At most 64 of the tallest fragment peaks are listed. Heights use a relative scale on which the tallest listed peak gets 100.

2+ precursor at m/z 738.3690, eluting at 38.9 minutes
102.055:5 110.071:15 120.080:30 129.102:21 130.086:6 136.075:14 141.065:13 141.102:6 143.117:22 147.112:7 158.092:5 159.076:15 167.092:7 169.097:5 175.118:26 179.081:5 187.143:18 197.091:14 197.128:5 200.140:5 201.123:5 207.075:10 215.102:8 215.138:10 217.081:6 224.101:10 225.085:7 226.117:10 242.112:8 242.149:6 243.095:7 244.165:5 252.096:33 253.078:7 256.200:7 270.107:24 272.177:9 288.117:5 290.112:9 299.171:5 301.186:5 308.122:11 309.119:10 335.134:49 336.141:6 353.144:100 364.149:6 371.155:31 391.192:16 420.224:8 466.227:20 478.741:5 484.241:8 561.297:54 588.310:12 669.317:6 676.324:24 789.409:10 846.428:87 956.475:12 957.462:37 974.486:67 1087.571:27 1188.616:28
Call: [+57.0215]-ETTIQGLDGLSER
Confidence: likely, 65%
Observed mass: 1474.723 Da
What each peak is: imm(E) (102.055) | y1-NH3 (158.092) | a1 (159.076) | y1 (175.118) | int. TI-CO (187.143) | int. TI-H2O (197.128) | int. LS (201.123) | int. TI (215.138) | int. SE (217.081) | int. IQ (242.149) | b2-H2O (270.107) | b2 (288.117) | int. IQG (299.171) | b3-H2O (371.155) | y3 (391.192) | y9-H2O 2+ (478.741) | b4-H2O (484.241) | y5 (561.297) | b6-H2O (669.317) | y6 (676.324) | y7 (789.409) | y8 (846.428) | y9-H2O (956.475) | y9-NH3 (957.462) | y9 (974.486) | y10 (1087.571) | y11 (1188.616)

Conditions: Runs compare knockout and wild-type samples across two acquisition batches. The later batch pairs liver and lung samples from individual knockout and wild-type animals; the earlier batch splits samples into H and L groups. Experimental condition: material: liver. The protease used was trypsin. For these spectra the fragmentation method was HCD.